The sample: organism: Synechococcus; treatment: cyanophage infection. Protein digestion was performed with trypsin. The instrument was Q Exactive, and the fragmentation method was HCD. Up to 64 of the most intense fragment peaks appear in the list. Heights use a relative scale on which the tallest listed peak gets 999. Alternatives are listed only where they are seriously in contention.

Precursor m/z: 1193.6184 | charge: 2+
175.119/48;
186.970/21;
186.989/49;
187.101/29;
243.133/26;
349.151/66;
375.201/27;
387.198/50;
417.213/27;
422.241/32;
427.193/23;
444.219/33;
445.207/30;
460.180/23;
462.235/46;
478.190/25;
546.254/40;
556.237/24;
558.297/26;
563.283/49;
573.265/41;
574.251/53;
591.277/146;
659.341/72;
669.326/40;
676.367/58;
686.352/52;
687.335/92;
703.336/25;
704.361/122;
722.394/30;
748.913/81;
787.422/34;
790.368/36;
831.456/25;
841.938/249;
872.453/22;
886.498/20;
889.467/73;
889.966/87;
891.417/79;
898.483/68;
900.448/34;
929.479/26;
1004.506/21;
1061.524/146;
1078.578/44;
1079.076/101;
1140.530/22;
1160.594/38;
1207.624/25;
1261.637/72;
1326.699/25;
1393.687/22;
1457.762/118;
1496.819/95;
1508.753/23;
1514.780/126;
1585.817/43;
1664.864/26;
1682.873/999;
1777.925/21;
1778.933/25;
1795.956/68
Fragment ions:
175.119  y1
387.198  y3
703.336  y7
790.368  y8
891.417  y9
1004.506  y10
1061.524  y11
1160.594  y12
1261.637  y13
1457.762  y15
1514.780  y16
1585.817  y17
1682.873  y18
841.938  y18++
1795.956  y19
898.483  y19++
243.133  b2
591.277  b5
704.361  b6
872.453  b8
929.479  b9
1664.864  y18-H2O
1778.933  y19-NH3
889.966  y19-NH3++
573.265  b5-H2O
574.251  b5-NH3
686.352  b6-H2O
687.335  b6-NH3
563.283  a5
676.367  a6
349.151  int SNF
375.201  int NFL
422.241  int PAGPV
462.235  int SNFL
478.190  int ESNF
Putative peptide: LESNFLPAGPVTVGITSGASTPDR
ID confidence: very strong
Close rivals: none in contention
Mods: none
Formula: C104H168N28O36
Theoretical neutral mass: 2385.2176 Da
Explained intensity: 74%
Bond coverage: 15 of 23